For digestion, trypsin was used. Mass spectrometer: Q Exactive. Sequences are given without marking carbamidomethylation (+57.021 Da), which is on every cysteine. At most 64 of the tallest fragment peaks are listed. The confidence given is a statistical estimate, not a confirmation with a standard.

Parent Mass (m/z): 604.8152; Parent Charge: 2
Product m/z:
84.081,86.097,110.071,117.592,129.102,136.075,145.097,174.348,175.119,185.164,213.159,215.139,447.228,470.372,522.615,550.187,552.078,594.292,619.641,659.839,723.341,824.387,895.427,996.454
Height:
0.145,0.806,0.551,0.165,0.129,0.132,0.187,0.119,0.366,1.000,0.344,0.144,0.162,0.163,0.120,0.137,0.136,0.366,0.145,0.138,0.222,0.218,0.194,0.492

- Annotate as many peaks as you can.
  y1 +R at 175.119; y4 +ANS at 447.228; y5 +F at 594.292; y6 +E at 723.341; y7 +T at 824.387; y8 +A at 895.427; b2 +VL at 213.159; a2 at 185.164; LT internal at 215.139; Imm-L/I at 86.097

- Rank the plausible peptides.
  VLTATEFANSR (prob. 99%)

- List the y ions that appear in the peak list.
  y1, y4, y5, y6, y7 and y8.

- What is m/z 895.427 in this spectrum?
  The ion observed at m/z 895.427 is y8. It represents the last 8 residues (ATEFANSR), charge 1+.